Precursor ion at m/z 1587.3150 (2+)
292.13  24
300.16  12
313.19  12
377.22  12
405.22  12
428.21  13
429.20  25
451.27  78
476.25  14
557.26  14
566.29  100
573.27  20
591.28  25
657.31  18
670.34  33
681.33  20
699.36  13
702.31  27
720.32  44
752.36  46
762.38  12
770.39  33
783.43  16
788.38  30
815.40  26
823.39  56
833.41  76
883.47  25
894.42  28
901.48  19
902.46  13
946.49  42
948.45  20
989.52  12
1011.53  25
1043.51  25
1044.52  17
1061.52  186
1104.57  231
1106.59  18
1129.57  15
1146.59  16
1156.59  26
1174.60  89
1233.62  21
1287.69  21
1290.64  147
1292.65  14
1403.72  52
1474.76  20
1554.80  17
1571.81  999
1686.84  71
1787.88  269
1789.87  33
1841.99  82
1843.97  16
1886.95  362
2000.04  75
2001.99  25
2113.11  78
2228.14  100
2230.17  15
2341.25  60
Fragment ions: {"y(3)+": 451.27, "y(4)+": 566.29, "y(5)+": 681.33, "y(6)+": 752.36, "y(7)+": 823.39, "y(8)+": 894.42, "y(10)+": 1104.57, "y(11)+": 1233.62, "y(12)+": 1290.64, "y(13)+": 1403.72, "y(14)+": 1474.76, "y(15)+": 1571.81, "y(16)+": 1686.84, "y(17)+": 1787.88, "y(18)+": 1886.95, "y(19)+": 2000.04, "y(20)+": 2113.11, "y(21)+": 2228.14, "y(22)+": 2341.25, "b(3)+": 292.13, "b(4)+": 405.22, "b(5)+": 476.25, "b(6)+": 591.28, "b(7)+": 720.32, "b(8)+": 833.41, "b(9)+": 946.49, "b(10)+": 1061.52, "b(11)+": 1174.60, "b(12)+": 1287.69, "y(9)-H2O+": 989.52, "y(15)-NH3+": 1554.80, "b(6)-H2O+": 573.27, "b(7)-H2O+": 702.31, "b(8)-H2O+": 815.40, "b(10)-H2O+": 1043.51, "b(11)-H2O+": 1156.59, "a(4)+": 377.22, "internal-LAD": 300.16, "internal-GALA": 313.19, "internal-LADE": 429.20}
Top candidate: YGALADELLDLIVTDPALGEPLAAADDYLR - very high
Molecular formula: C143H225N33O48; Calculated mass: 3172.6180 Da; Precursor mass error: -0.8 ppm; Bonds covered: 24 of 29; Observed mass: 3172.615 Da

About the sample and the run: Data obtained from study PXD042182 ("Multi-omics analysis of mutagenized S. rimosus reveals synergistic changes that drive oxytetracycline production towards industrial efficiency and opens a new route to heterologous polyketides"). Sampled organism(s): Streptomyces rimosus subsp. rimosus. Recorded for this sample: material: cells. Protease for the digest: trypsin. Source instrument: Q Exactive HF. Fragments with a clear isotope pattern were recalculated as singly charged ions.